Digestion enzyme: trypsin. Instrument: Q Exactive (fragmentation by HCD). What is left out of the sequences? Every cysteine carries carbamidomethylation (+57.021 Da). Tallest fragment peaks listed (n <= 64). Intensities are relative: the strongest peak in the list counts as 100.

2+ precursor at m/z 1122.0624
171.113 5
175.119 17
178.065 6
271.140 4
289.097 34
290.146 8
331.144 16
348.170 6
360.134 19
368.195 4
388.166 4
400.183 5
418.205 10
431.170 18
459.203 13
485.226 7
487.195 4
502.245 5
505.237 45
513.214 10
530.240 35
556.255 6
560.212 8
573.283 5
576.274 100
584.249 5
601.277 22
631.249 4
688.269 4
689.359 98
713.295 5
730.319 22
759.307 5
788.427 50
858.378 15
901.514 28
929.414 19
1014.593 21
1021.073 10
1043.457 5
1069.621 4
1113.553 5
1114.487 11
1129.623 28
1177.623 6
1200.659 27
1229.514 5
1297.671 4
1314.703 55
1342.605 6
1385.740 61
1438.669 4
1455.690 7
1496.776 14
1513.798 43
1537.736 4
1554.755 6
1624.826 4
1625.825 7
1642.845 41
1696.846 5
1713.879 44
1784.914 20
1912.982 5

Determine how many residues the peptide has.
A total of 21 residues.

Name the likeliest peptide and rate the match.
AVCQAAEQANADLLVIASQDR (99%)

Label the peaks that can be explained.
175.119 -> y(1) +R; 290.146 -> y(2) +D; 418.205 -> y(3) +Q; 505.237 -> y(4) +S; 576.274 -> y(5) +A; 689.359 -> y(6) +I; 788.427 -> y(7) +V; 901.514 -> y(8) +L; 1014.593 -> y(9) +L; 1129.623 -> y(10) +D; 1200.659 -> y(11) +A; 1314.703 -> y(12) +N; 1385.740 -> y(13) +A; 1513.798 -> y(14) +Q; 1642.845 -> y(15) +E; 1713.879 -> y(16) +A; 1784.914 -> y(17) +A; 1912.982 -> y(18) +Q; 171.113 -> b(2) +AV; 331.144 -> b(3) +C; 459.203 -> b(4) +Q; 530.240 -> b(5) +A; 601.277 -> b(6) +A; 730.319 -> b(7) +E; 858.378 -> b(8) +Q; 929.414 -> b(9) +A; 1043.457 -> b(10) +N; 1114.487 -> b(11) +A; 1229.514 -> b(12) +D; 1342.605 -> b(13) +L; 1455.690 -> b(14) +L; 1554.755 -> b(15) +V; 1297.671 -> y(12)-NH3; 1496.776 -> y(14)-NH3; 1624.826 -> y(15)-H2O; 1625.825 -> y(15)-NH3; 1696.846 -> y(16)-NH3; 513.214 -> b(5)-NH3; 584.249 -> b(6)-NH3; 713.295 -> b(7)-NH3; 1438.669 -> b(14)-NH3; 1537.736 -> b(15)-NH3; 502.245 -> a(5); 573.283 -> a(6); 1113.553 -> parent-NH3++; 271.140 -> int. QAA; 289.097 -> int. CQ; 360.134 -> int. CQA; 388.166 -> int. VCQ; 400.183 -> int. QAAE; 431.170 -> int. CQAA

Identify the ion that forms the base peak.
mz=576.274; ion=y(5); description=the last 5 residues (ASQDR), charge 1+